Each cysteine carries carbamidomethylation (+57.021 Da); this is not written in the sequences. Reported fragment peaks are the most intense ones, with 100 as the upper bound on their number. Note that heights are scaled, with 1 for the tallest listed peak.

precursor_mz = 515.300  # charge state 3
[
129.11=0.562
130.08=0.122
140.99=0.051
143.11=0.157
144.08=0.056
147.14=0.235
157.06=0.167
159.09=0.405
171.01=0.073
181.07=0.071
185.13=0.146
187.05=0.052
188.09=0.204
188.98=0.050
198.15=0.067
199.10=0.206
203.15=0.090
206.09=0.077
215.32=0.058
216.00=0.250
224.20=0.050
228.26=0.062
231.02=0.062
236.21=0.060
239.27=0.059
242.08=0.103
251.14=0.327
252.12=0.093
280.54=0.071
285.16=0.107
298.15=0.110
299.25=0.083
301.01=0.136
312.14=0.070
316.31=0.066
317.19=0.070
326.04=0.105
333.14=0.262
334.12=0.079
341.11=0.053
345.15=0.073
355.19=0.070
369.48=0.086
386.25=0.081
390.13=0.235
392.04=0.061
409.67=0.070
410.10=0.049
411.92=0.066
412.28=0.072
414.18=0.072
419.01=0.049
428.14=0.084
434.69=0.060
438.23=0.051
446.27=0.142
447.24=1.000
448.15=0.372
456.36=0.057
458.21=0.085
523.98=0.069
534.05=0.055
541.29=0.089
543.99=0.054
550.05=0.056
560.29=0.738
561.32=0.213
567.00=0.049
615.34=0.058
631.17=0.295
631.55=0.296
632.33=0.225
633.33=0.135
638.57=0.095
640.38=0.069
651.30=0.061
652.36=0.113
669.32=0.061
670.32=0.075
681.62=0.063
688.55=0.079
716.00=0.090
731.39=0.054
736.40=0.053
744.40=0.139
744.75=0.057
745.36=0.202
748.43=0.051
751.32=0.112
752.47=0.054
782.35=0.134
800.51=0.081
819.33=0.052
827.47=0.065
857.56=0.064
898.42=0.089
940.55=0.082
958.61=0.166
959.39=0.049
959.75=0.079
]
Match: NTELKTLLAIGGWK
Confidence in the match: high
Molecular formula: C71H118N18O20
Explained intensity: 46%
Cleavages seen: 12 of 13
Neutral mass: 1542.878 Da
Peak annotations:
m/z 447.24: y4
m/z 560.29: y5
m/z 129.11: y1-H2O
m/z 159.09: immonium W
m/z 448.15: y4 iso1
m/z 631.55: y6
m/z 333.14: y2
m/z 216.00: b2
m/z 147.14: y1
m/z 390.13: y3
m/z 561.32: y5 iso1
m/z 199.10: b2-NH3
m/z 188.09: a2
m/z 958.61: y9
m/z 744.40: y7
m/z 458.21: b4
m/z 800.51: b7
m/z 670.32: b6-NH3
m/z 345.15: b3
m/z 317.19: a3
m/z 857.56: y8
m/z 669.32: b6-H2O
m/z 543.99: y10++

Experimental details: Organism(s): Mus musculus. Protease: trypsin. Expect fragment mass errors of up to 0.5 m/z.